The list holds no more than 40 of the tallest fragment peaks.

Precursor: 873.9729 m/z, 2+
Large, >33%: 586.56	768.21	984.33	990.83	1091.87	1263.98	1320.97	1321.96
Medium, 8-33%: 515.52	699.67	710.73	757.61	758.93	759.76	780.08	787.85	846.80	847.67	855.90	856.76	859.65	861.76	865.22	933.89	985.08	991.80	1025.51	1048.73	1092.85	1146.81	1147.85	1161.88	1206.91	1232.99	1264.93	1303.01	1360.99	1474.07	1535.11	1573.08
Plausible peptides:
1) LVDVGGDTGSFLAQIVR | very strong, 99%
Modifications: none
Formula: C77H127N21O25
Calculated mass: 1745.9312 Da
Precursor error: +0.0 ppm
Explained intensity: 74%
Bonds covered: 15 of 16
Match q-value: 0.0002
Observed mass: 1745.931 Da
Residues whose order the peaks leave open: L1-V2
Annotation:
- 515.52: y4
- 586.56: y5
- 699.67: y6
- 846.80: y7
- 933.89: y8
- 990.83: y9
- 1091.87: y10
- 1206.91: y11
- 1263.98: y12
- 1320.97: y13
- 710.73: y14 2+
- 1535.11: y15
- 768.21: y15 2+
- 757.61: b8
- 1048.73: b11
- 1161.88: b12
- 1232.99: b13
- 1360.99: b14
- 1474.07: b15
- 1573.08: b16
- 1303.01: y13-H2O
- 865.22: precursor-H2O 2+
- 847.67: y7 iso1
- 991.80: y9 iso1
- 1092.85: y10 iso1
- 1264.93: y12 iso1
- 1321.96: y13 iso1

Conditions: Sample species: Selaginella moellendorffii. The sample: run type: fraction series; material: green tissue; extract: native protein extract, size exclusion chromatography; fraction: SEC fraction 23. Digested with trypsin. Recorded on Orbitrap Fusion Lumos. Low-resolution MS/MS; allow 0.5 m/z on fragment masses.